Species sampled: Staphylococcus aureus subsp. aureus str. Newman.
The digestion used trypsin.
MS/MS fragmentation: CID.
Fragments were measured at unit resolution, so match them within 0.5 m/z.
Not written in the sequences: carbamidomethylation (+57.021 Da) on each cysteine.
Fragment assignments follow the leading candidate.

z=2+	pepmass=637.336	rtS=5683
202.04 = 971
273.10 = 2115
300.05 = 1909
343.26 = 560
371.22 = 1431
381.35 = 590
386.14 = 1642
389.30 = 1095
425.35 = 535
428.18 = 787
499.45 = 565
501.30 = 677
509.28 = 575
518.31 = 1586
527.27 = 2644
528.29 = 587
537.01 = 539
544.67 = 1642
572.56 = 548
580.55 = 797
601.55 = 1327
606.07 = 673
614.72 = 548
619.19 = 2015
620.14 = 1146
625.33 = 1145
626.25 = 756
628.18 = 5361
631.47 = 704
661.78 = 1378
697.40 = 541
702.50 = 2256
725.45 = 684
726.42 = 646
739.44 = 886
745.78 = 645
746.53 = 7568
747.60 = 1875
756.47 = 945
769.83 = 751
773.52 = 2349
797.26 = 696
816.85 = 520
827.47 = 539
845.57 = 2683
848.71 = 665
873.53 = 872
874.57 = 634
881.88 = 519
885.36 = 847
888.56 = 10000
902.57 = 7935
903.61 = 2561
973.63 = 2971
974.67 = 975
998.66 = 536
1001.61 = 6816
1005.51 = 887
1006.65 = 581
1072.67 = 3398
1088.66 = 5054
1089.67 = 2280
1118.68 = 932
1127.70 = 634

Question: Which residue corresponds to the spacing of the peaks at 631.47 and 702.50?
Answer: The peaks are 71.03 apart, matching alanine (A) with residue mass 71.04.

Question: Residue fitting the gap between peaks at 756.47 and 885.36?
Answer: The difference is 128.89, which corresponds to glutamate (E), residue mass 129.04.

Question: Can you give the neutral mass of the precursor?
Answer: The m/z less the proton mass (1.00728), all multiplied by 2, is 1272.657 Da.

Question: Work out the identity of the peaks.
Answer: 389.30 (y3+); 518.31 (y4+); 631.47 (y5+); 702.50 (y6+); 773.52 (y7+); 888.56 (y8+); 1001.61 (y9+); 1072.67 (y10+); 537.01 (y10++); 580.55 (y11++); 202.04 (b2+); 273.10 (b3+); 386.14 (b4+); 756.47 (b8+); 885.36 (b9+); 998.66 (b10+); 1127.70 (b11+); 371.22 (y3-H2O+); 625.33 (b7-H2O+); 739.44 (b8-NH3+); 628.18 (parent-H2O++)

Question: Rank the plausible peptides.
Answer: NSAIDAALELEK 99%